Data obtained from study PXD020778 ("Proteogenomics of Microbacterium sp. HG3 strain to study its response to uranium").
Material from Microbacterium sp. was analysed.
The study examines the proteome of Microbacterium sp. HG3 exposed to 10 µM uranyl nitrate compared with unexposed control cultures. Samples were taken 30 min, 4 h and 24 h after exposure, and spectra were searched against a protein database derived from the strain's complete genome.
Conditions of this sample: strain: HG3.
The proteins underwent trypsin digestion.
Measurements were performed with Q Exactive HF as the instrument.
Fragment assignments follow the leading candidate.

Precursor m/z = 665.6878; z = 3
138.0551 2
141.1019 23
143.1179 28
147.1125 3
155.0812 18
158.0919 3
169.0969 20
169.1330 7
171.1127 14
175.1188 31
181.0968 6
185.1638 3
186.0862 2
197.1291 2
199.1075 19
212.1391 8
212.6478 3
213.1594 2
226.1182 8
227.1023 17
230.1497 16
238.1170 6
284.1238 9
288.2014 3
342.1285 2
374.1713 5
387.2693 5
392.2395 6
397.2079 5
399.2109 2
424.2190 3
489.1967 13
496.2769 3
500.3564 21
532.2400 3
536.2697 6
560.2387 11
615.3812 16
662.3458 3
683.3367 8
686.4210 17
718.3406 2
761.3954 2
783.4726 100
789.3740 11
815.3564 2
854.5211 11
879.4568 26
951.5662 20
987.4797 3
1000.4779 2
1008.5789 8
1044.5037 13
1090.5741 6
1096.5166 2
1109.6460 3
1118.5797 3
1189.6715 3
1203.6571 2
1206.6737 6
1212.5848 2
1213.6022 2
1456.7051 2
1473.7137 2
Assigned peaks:
- 141.10: int(AP-CO)
- 155.08: int(GP)
- 158.09: y1-NH3
- 169.10: int(AP)
- 171.11: int(PT-CO)
- 175.12: y1
- 181.10: int(PT-H2O)
- 185.16: int(LV-CO)
- 199.11: int(PT)
- 212.14: b2-H2O
- 213.16: int(LV)
- 226.12: int(GPA)
- 227.10: int(PE)
- 230.15: b2
- 284.12: int(DAP)
- 288.20: y2
- 374.17: int(PEF)
- 387.27: y3
- 392.24: y7^2
- 397.21: int(PADL)
- 424.22: int(PTGPA)
- 489.20: int(PEFD)
- 496.28: y10-NH3^2
- 500.36: y4
- 560.24: int(PEFDA)
- 615.38: y5
- 686.42: y6
- 718.34: b6
- 761.40: y15-H2O^2
- 783.47: y7
- 789.37: b7
- 854.52: y8
- 951.57: y9
- 987.48: b9
- 1008.58: y10
- 1044.50: b10
- 1109.65: y11
- 1189.67: y12-NH3
- 1206.67: y12
- 1212.58: b12
Proposed sequence: TKPEFDAPTGPAPADLVIR - 99%
Elemental formula: C90H143N23O28
Error: -2.9 ppm
Matched intensity: 79%
Bonds covered: 14 of 18
Measured neutral mass: 1994.042 Da
Order not fixed by the main ion series: T1-K2, P3-D6